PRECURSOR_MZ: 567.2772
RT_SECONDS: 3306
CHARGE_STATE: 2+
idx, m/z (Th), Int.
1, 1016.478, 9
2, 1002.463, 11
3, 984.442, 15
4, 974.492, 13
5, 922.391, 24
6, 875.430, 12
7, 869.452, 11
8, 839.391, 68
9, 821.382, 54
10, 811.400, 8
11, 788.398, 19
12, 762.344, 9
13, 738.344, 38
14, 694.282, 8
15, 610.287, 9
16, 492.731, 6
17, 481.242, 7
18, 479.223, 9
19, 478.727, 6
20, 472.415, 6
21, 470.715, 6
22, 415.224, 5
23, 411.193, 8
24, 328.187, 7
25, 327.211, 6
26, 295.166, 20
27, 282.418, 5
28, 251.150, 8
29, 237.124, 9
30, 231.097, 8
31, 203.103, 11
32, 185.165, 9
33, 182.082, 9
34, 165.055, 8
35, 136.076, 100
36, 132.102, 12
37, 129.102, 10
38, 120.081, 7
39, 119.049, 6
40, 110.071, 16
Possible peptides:
- TEIHEQTYL	80%
- TEIHEQTYI	20%
Measured neutral mass: 1132.540 Da
Assigned peaks for the first candidate:
- 110.071: imm. H
- 132.102: y1+
- 136.076: imm. Y
- 203.103: a2+
- 231.097: b2+
- 251.150: internal-IH
- 295.166: y2+
- 411.193: b7-H2O++
- 481.242: b4+
- 492.731: b8-H2O++
- 610.287: b5+
- 738.344: b6+
- 811.400: a7+
- 821.382: b7-H2O+
- 839.391: b7+
- 984.442: b8-H2O+
- 1002.463: b8+

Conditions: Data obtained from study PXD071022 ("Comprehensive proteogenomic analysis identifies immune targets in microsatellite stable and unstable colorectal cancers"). The biological material was derived from Homo sapiens. The sample: material: primary tumor tissue (colon); clinical group: colorectal adenocarcinoma; extract: HLA class I peptides (W6/32 immunoprecipitation). These peptides were analyzed without prior protease digestion. The data come from Orbitrap Ascend.